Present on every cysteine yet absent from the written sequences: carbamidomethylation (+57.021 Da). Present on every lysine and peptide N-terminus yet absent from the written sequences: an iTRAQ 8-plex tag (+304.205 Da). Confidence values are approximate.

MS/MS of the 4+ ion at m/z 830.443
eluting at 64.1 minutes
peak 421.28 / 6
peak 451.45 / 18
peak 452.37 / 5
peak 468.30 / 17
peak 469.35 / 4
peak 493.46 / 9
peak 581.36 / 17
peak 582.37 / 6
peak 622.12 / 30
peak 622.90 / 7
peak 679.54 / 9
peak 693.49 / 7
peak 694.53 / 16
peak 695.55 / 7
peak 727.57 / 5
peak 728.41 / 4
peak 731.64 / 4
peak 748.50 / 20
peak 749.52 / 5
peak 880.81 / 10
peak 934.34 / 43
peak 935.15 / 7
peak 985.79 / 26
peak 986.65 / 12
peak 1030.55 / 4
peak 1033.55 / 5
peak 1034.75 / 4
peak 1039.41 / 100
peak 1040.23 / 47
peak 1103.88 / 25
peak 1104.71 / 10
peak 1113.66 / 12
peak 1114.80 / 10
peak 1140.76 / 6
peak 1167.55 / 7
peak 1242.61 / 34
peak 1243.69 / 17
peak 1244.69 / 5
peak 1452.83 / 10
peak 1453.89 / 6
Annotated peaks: no assignments
Best hit: no reliable match

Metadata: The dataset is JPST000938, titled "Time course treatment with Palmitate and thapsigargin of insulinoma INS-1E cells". This one is from Rattus rattus. Conditions of this sample: material: INS-1E insulinoma cells; strain: INS-1E. The sample was digested using trypsin. Acquisition: CID on LTQ Orbitrap Velos. MS2 resolution: low (0.5 m/z tolerance).